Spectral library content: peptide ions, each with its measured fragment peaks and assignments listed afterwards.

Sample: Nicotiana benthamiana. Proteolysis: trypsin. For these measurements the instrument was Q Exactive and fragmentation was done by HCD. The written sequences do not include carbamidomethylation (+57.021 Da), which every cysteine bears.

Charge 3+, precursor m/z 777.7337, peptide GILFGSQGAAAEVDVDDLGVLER
171.112 210 b(2)
175.118 259 y(1)
183.148 106
185.165 193 internal VL-28
187.107 177 internal VD-28
197.128 119
199.180 104
200.139 81
201.087 95 internal AE
201.124 169
213.160 108 internal VL
215.102 210 internal VD
215.138 176
216.098 86 internal SQ
227.138 207
228.134 157
233.165 111
241.154 105
242.149 78
244.165 112
284.195 293 b(3)
285.229 121
301.187 80
304.161 140 y(2)
330.127 116 internal DVD
343.162 79 internal AAAE
348.118 93
417.246 322 y(3)
516.314 198 y(4)
573.335 878 y(5)
575.334 99
586.275 83
659.329 80
679.348 91
686.419 484 y(6)
760.401 80 b(8)
801.448 538 y(7)
831.433 138 b(9)
884.463 87 b(10)-18
887.413 83
899.468 89
902.470 199 b(10)
916.473 999 y(8)
918.465 116
922.427 226
923.448 96
949.456 87
973.509 189 b(11)
974.500 102
1015.542 376 y(9)
1016.529 249
1021.491 98
1023.530 123
1102.543 250 b(12)
1112.552 107 y(10)-18
1130.569 747 y(10)
1145.555 86
1148.538 82
1195.559 114
1229.625 219 y(11)
1314.704 84
1316.658 122 b(14)
1358.707 91
1429.699 121 y(13)
Confidence: 0.99

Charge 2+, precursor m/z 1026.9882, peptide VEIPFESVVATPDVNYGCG
175.118 194
183.149 181
201.123 228 a(2)
211.144 112
213.086 140
216.098 137
217.133 130
218.059 169 y(2)-18
229.118 324 b(2)
236.070 272 y(2)
245.128 175
278.113 145
293.091 174 y(3)
301.186 322
312.154 205 internal PDV
374.170 462 internal PFE
400.182 213
426.197 320 internal PDVN
443.191 134
456.152 140 y(4)
461.202 163 internal PFES
487.252 180 internal EIPF
513.267 127
527.249 146
542.262 330
560.270 265 internal PFESV
561.267 181
570.197 191 y(5)
589.263 262 internal PDVNY
626.351 127
659.338 329 internal PFESVV
690.312 107
712.366 106
715.367 119 b(6)
730.375 167
788.377 112
813.414 159
831.423 129
852.407 217
853.413 246
858.371 119
881.344 999 y(8)
901.462 133 b(8)
939.458 129
940.458 134
958.501 128
982.380 419 y(9)
983.402 171
1000.547 164 b(9)
1009.466 123
1010.478 373
1011.496 364
1012.486 135
1060.522 102
1071.567 113 b(10)
1238.613 171
1294.638 463
1295.641 855
1338.655 106
1407.715 266
1408.732 394
1520.806 118
1521.798 500
1522.826 292
Confidence: 0.99

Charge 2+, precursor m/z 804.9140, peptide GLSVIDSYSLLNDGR
159.086 88
159.100 39
159.107 88
159.122 26
171.107 126
171.123 39
175.113 42
185.159 35
187.101 59
188.065 33
201.116 42
226.112 50
229.112 33
232.133 186
232.159 29
240.127 296
240.154 39
258.137 214
258.168 25
279.090 36
294.179 43
311.200 114
329.210 68
339.202 374 b(4)-18
339.239 26
340.197 41
344.137 29
347.160 45
353.210 28
357.212 140 b(4)
358.150 64
366.121 30
415.209 31
442.292 36
452.278 28
459.247 33
461.209 133 y(4)
479.262 37
574.296 173 y(5)
575.283 31
653.300 33
679.377 36
687.380 114 y(6)
688.369 27
747.867 38
748.362 38
774.409 355 y(7)
850.444 39
921.478 66
937.471 245 y(8)
1007.481 30 y(9)-17
1024.502 464 y(9)
1034.560 42
1095.503 62
1121.514 56 y(10)-18
1139.529 999 y(10)
1150.620 26
1152.513 108
1234.597 50 y(11)-18
1250.634 47
1251.619 41
1252.613 734 y(11)
1351.680 69 y(12)
1438.718 80 y(13)
Confidence: 0.99

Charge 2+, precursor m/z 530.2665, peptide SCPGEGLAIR
155.081 42 internal PG
157.061 26
158.093 19 y(1)-17
159.092 41
170.060 26
171.113 22 internal GL
173.128 42
175.119 157 y(1)
183.113 22
185.164 57
187.144 34
196.006 34
196.145 23
197.128 28
199.180 44
200.139 29
201.123 49
204.134 25
213.032 108
213.160 32
214.154 27
215.139 43
220.074 96 a(2)
241.133 32
242.150 25 internal GLA
243.135 20
246.156 23
248.069 178 b(2)
258.160 71
260.195 40
272.160 73
284.123 39 internal PGE
286.153 22
288.203 19 y(2)
304.162 19
331.233 33
359.239 31 y(3)
386.214 22
397.731 24 y(8)-18^2+
406.734 283 y(8)^2+
430.279 25
455.661 26
456.164 61
509.309 38
521.782 33
658.389 58 y(6)
661.351 19
674.348 30
715.409 194 y(7)
720.350 83
732.395 22
748.470 31
770.419 29
773.412 76
795.442 28 y(8)-17
812.460 999 y(8)
814.268 21
819.421 72
835.416 62
845.485 45
847.452 24
857.443 38
872.477 27
911.323 19
Confidence: 0.99